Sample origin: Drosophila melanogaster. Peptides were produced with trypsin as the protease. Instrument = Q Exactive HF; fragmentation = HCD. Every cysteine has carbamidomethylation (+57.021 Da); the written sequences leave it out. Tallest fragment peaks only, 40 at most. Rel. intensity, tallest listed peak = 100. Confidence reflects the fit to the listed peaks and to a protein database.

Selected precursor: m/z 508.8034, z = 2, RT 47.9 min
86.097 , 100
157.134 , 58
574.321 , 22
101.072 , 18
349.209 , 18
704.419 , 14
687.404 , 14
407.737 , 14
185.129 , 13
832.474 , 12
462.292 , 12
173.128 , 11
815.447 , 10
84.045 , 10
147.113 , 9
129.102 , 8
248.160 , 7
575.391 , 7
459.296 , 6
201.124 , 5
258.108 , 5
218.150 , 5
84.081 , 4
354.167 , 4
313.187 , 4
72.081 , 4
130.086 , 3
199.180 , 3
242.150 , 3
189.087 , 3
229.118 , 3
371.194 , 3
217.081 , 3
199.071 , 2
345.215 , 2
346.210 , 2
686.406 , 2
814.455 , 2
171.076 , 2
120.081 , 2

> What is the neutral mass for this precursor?
Evaluating 2 × (m/z − 1.00728) gives 1015.592 Da.

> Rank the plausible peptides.
ALQEILTTK
How sure: very high

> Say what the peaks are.
84.045,immonium E-H2O
84.081,immonium K-NH3
86.097,immonium L/I
101.072,immonium Q
129.102,y1-H2O
130.086,y1-NH3
147.113,y1
157.134,a2
185.129,b2
242.150,int LQ
248.160,y2
258.108,int QE
313.187,b3
349.209,y3
371.194,int LQE
407.737,y7-H2O 2+
462.292,y4
686.406,y6-H2O
704.419,y6
815.447,y7-NH3
832.474,y7

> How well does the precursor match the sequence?
Calculation gives m/z 508.8030, hence an error of +0.9 ppm.

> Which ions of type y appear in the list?
y1, y2, y3, y4, y6 and y7.